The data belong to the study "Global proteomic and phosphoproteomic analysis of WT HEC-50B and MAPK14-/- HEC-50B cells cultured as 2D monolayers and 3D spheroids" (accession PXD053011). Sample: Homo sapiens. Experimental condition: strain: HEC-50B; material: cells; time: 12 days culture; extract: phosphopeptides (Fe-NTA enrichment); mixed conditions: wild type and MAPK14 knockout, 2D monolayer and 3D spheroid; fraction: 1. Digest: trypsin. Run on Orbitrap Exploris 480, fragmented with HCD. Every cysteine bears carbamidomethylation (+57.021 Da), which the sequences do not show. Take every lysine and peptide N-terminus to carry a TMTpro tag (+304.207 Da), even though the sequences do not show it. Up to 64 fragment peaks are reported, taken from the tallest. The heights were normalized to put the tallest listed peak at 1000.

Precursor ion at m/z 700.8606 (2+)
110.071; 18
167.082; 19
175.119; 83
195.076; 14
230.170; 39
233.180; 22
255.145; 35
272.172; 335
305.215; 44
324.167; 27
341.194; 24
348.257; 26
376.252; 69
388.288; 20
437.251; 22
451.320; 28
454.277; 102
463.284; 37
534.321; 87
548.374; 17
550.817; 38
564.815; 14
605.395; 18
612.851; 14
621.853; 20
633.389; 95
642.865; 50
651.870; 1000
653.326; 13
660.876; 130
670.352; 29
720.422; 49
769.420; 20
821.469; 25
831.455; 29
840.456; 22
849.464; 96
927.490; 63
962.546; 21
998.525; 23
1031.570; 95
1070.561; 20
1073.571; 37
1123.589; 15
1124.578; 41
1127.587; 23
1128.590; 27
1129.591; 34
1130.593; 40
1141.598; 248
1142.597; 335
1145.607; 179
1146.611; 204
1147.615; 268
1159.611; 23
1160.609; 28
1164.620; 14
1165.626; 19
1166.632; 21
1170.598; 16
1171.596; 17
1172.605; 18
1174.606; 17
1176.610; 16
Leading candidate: ASAVSELS[Phospho]PR [firm, 99%]
Calculated monoisotopic mass: 1399.7033 Da
Mass error: +2.4 ppm
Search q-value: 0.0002
Neutral mass: 1399.707 Da
Order taken from the database: none
Ions assigned:
y1: 175.119
y2: 272.172
b1: 376.252
b2: 463.284
b3: 534.321
b4: 633.389
b5: 720.422
b6: 849.464
b7: 962.546
y2-NH3: 255.145
y3-H3PO4: 341.194
y4-H3PO4: 454.277
y6-H3PO4: 670.352
y7-H3PO4: 769.420
y8-H3PO4: 840.456
y9-H3PO4: 927.490
b6-H2O: 831.455
b8-H3PO4: 1031.570
a1: 348.257
a4: 605.395
a6: 821.469
p-H3PO4^2: 651.870
intact tag: 305.215